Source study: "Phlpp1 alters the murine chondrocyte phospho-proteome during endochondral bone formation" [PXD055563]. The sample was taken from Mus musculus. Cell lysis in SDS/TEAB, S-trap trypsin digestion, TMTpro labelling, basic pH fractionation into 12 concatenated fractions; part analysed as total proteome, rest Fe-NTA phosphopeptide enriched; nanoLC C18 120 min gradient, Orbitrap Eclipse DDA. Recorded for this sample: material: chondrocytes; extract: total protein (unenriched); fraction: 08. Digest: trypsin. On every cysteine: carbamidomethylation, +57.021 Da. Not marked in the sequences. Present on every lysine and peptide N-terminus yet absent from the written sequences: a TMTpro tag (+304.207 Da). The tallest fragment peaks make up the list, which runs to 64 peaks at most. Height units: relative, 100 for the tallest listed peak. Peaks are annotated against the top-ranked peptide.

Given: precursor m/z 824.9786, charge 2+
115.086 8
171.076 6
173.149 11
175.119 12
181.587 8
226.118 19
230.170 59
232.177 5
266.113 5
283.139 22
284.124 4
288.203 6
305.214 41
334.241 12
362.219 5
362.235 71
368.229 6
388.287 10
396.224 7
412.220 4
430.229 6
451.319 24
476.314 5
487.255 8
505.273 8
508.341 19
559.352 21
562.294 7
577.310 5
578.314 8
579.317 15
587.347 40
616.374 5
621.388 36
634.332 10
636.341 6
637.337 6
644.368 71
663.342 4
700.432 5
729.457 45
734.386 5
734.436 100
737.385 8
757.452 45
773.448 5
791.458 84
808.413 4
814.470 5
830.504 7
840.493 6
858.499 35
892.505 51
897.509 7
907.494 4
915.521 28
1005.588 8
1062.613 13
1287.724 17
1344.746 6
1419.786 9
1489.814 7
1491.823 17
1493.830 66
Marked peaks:
- GP(ox) internal, 171.076
- PQ internal, 226.118
- PQG internal, 283.139
- GP(ox)P(ox) internal, 284.124
- cleaved tag, 305.214
- a_1, 334.241
- b_1, 362.235
- PQGL internal, 396.224
- y_1, 451.319
- y_2, 508.341
- a_3, 559.352
- b_3, 587.347
- a_4, 616.374
- y_3, 621.388
- b_4, 644.368
- a_5, 729.457
- y_4, 734.436
- b_5, 757.452
- y_5, 791.458
- a_6, 830.504
- b_6-H2O, 840.493
- b_6, 858.499
- y_6, 892.505
- b_7-H2O, 897.509
- b_7, 915.521
- y_7, 1005.588
- y_8, 1062.613
- y_10, 1287.724
Putative peptide: GPQGLTGP(ox)P(ox)GK
Confidence: 90%
Modified residues: oxidation on P8 and oxidation on P9
Monoisotopic mass: 1647.9441 Da
Matched intensity: 70%
Taxon: Mus musculus
Residues whose order the peaks leave open: P2-Q3